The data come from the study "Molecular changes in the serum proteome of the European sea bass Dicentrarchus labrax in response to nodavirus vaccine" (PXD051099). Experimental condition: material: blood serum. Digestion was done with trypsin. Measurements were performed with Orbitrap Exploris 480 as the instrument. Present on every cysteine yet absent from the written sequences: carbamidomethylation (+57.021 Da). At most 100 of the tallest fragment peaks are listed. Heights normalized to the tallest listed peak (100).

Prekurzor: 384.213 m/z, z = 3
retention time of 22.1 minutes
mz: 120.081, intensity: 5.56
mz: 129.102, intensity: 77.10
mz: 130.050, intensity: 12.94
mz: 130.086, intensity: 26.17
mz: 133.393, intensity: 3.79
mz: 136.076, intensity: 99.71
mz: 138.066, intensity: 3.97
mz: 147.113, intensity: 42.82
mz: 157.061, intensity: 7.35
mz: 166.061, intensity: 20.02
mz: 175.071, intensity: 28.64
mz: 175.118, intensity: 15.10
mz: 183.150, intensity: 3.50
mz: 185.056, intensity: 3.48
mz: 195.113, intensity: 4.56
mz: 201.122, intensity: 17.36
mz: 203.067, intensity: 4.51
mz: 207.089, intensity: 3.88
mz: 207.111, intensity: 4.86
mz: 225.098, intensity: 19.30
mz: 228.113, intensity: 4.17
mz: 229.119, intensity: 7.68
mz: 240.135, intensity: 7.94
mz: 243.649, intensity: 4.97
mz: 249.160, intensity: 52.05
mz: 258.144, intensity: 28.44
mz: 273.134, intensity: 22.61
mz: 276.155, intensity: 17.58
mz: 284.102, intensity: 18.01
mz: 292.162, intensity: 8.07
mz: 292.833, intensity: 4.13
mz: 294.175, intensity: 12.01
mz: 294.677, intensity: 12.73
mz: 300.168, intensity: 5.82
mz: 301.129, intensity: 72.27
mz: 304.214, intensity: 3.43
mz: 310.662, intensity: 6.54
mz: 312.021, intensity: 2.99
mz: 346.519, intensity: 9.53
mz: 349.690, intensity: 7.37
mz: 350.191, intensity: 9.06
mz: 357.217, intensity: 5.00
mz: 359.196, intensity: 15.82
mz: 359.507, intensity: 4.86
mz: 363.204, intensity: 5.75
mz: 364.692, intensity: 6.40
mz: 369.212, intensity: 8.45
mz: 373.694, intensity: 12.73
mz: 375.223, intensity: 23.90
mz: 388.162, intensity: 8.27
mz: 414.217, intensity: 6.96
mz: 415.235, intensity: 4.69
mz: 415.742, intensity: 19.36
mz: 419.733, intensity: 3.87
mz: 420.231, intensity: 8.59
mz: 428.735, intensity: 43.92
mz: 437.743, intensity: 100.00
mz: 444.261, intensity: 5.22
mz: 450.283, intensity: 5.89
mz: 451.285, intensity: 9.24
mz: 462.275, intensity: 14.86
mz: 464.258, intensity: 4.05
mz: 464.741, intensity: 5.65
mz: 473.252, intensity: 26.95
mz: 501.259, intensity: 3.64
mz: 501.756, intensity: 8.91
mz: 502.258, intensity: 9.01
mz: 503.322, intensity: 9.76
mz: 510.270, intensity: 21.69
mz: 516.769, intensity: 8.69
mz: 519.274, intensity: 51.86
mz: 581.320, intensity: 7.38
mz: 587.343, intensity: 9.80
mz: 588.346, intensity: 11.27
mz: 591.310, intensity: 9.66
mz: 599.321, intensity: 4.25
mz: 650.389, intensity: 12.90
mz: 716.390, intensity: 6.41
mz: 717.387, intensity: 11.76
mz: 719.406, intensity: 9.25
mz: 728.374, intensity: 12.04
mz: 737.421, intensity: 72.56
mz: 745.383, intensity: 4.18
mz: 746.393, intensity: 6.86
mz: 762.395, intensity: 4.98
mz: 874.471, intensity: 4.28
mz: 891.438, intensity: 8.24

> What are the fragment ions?
147.113 -> y1 +K; 276.155 -> y2 +E; 375.223 -> y3 +V; 503.322 -> y4 +K; 650.389 -> y5 +F; 737.421 -> y6 +S; 369.212 -> y6^2; 874.471 -> y7 +H; 437.743 -> y7^2; 292.162 -> y7^3; 519.274 -> y8^2 +Y; 346.519 -> y8^3; 414.217 -> b3 +LYH; 129.102 -> y1-H2O; 130.086 -> y1-NH3; 258.144 -> y2-H2O; 357.217 -> y3-H2O; 243.649 -> y4-NH3^2; 719.406 -> y6-H2O; 428.735 -> y7-H2O^2; 510.270 -> y8-H2O^2; 249.160 -> a2; 201.122 -> VE-CO internal; 207.089 -> HS-H2O internal; 225.098 -> HS internal; 229.119 -> VE internal; 273.134 -> YH-CO internal; 301.129 -> YH internal; 363.204 -> SFK internal; 388.162 -> YHS internal; 120.081 -> imm(F); 136.076 -> imm(Y)

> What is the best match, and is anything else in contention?
LYHSFKVEK, probability 0.99